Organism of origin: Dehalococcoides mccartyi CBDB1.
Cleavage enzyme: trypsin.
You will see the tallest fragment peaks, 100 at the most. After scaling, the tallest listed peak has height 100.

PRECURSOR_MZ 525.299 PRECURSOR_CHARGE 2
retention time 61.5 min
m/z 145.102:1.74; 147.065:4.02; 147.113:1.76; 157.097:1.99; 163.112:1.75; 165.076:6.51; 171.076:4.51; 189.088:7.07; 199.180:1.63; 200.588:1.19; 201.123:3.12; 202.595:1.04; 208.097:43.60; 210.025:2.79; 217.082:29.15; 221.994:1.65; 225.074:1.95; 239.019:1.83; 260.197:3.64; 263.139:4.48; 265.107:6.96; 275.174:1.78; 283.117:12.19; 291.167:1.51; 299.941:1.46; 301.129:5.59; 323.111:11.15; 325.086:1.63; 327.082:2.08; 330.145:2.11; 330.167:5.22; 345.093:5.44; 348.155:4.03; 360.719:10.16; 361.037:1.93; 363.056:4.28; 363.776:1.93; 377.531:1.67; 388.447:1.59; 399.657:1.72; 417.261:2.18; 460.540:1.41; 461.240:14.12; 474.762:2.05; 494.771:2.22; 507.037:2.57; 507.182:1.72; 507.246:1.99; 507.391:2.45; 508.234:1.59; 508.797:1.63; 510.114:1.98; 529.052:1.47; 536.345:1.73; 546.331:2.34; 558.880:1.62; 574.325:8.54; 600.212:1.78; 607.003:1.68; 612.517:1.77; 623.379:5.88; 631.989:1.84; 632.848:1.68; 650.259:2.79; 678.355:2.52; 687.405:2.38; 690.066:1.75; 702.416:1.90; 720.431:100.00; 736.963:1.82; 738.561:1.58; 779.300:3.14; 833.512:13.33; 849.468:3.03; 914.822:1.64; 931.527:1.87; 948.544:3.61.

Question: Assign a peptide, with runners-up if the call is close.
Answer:
1) TDIPSYLIK (99%)

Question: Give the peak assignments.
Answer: 147.113 is y(1), 260.197 is y(2), 536.345 is y(4), 623.379 is y(5), 720.431 is y(6), 360.719 is y(6)(2+), 833.512 is y(7), 417.261 is y(7)(2+), 948.544 is y(8), 217.082 is b(2), 330.167 is b(3), 702.416 is y(6)-H2O, 189.088 is a(2), 330.145 is int(PSY-H2O), 348.155 is int(PSY), 461.240 is int(IPSY), 574.325 is int(PSYLI)